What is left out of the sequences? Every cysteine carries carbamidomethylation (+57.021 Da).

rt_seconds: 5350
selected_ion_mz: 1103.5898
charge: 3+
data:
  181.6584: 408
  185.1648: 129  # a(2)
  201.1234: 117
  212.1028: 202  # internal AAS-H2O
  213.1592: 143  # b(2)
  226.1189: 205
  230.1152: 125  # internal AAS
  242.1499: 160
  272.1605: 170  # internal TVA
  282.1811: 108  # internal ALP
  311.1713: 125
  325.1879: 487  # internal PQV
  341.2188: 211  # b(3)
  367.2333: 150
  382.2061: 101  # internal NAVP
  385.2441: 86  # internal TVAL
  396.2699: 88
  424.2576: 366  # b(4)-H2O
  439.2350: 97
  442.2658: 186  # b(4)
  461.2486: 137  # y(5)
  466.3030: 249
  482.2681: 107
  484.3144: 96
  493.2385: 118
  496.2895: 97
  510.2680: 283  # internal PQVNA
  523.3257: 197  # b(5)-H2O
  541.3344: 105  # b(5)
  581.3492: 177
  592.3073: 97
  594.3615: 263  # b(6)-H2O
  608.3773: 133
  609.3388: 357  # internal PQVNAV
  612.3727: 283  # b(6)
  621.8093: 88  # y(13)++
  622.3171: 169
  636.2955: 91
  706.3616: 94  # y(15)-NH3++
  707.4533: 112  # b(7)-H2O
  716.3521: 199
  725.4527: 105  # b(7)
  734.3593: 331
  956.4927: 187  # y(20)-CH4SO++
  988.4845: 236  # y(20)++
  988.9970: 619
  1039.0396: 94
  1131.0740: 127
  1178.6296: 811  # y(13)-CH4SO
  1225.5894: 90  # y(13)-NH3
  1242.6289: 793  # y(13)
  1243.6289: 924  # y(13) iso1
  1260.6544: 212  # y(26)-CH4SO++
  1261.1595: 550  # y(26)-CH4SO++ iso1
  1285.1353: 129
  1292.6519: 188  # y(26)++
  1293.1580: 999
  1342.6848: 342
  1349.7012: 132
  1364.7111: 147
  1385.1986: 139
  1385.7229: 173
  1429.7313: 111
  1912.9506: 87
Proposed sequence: VLQTVALPQVNAVPQQGHSVPPVM[+15.9949]QAAAAASGR 90%
Formula: C143H238N44O44S
Error: +0.5 ppm
Explained intensity: 57%
Source protein: Chaperone MoxR1 (moxR1, Q79FN7)
Location: 345-377
Precursor neutral mass: 3307.748 Da
Order not fixed by the main ion series: V1-L2, P8-V13, P14-V20, P21-A28, A29-R33

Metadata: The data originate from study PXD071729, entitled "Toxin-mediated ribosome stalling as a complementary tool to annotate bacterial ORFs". Sample species: Mycobacterium tuberculosis H37Rv. Protein digestion was performed with trypsin. Data acquired on Orbitrap Eclipse.